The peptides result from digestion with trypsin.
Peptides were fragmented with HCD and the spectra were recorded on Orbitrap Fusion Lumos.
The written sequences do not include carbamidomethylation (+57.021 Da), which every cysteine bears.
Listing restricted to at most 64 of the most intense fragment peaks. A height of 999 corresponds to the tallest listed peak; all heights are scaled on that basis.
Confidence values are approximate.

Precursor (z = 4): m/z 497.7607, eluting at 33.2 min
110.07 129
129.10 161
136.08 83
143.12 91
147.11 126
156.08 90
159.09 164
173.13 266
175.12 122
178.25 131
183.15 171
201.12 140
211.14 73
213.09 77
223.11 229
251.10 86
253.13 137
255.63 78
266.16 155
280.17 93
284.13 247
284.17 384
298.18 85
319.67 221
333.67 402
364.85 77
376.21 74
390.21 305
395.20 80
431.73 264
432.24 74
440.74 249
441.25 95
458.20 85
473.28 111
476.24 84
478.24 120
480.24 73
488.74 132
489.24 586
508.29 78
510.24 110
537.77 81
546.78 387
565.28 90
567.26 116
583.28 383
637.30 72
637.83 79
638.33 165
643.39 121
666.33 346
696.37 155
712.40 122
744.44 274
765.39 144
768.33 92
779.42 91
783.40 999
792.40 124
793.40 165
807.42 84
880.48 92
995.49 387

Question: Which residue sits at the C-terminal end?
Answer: Lysine, K.

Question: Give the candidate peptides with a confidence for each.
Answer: RSEHGVITDPISLSPDHK - 0.99

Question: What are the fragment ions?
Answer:
- y7, 783.40
- b9-H2O^2, 489.24
- b6^2, 333.67
- b9, 995.49
- b10^2, 546.78
- y2, 284.17
- y5, 583.28
- b6, 666.33
- b7^2, 390.21
- int(IS-CO), 173.13
- b8-H2O^2, 431.73
- b8^2, 440.74
- b5^2, 284.13
- int(PI-CO), 183.15
- y1-H2O, 129.10
- y2-H2O, 266.16
- y6, 696.37
- y7-H2O, 765.39
- int(IS), 201.12
- imm(H), 110.07
- y1, 147.11
- y4-H2O, 478.24
- b5, 567.26
- b4, 510.24
- int(PIS-H2O), 280.17
- b7, 779.42
- y5-H2O, 565.28
- int(PIS), 298.18
- b10-H2O^2, 537.77
- b12-H2O^2, 637.83
- b4^2, 255.63
- int(DP), 213.09
- b10^3, 364.85
- int(PI), 211.14